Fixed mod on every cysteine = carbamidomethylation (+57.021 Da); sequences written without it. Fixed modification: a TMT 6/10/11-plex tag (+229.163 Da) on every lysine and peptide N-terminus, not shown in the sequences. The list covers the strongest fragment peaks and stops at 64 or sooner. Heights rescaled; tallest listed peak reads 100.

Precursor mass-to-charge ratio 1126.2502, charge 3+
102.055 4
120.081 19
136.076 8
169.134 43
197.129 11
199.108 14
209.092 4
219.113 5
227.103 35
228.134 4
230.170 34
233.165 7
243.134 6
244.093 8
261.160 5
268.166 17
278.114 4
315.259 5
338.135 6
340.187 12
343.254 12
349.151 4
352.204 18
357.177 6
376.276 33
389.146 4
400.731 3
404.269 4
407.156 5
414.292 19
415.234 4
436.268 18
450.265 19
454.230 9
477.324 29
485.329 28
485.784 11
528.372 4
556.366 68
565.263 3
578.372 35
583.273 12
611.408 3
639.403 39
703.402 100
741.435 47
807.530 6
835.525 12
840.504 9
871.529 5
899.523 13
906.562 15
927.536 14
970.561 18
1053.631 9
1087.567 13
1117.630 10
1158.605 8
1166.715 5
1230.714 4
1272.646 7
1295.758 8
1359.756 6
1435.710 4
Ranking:
  LAAAM(ox)PVAFLEPELNEYNACSVYTTK	99%
Error: +4.5 ppm
Intensity explained: 90%
Bonds covered: 20 of 25
Measured neutral mass: 3375.729 Da
Order not shown by the fragments: P6-V7, P12-E16
Labelled peaks: y1 at 376.276; y2 at 477.324; y3 at 578.372; y4 at 741.435; y5 at 840.504; y6 at 927.536; y7 at 1087.567; y8 at 1158.605; y9 at 1272.646; y10 at 1435.710; b1 at 343.254; b2 at 414.292; b3 at 485.329; b4 at 556.366; b5 at 703.402; b7 at 899.523; b8 at 970.561; b9 at 1117.630; b10 at 1230.714; b11 at 1359.756; b5-CH4SO at 639.403; b7-CH4SO at 835.525; b8-CH4SO at 906.562; b9-CH4SO at 1053.631; b10-CH4SO at 1166.715; b11-CH4SO at 1295.758; a1 at 315.259; a4 at 528.372; a7 at 871.529; PV-CO internal at 169.134; PV internal at 197.129; EP-CO internal at 199.108; EP-H2O internal at 209.092; AF internal at 219.113; EP internal at 227.103; LN internal at 228.134; FL-CO internal at 233.165; LE internal at 243.134; NE internal at 244.093; FL internal at 261.160; PVA internal at 268.166; YN internal at 278.114; LEP internal at 340.187; YNA internal at 349.151; ELN internal at 357.177; NEY-H2O internal at 389.146; NEY internal at 407.156; PVAF internal at 415.234; PELN internal at 454.230; PELNE internal at 583.273; immonium E at 102.055; immonium F at 120.081; immonium Y at 136.076; whole tag at 230.170

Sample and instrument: The analysed material came from Mus musculus. Sample details: material: skeletal muscle. Enzyme used for proteolysis: trypsin. MS instrument: Q Exactive HF.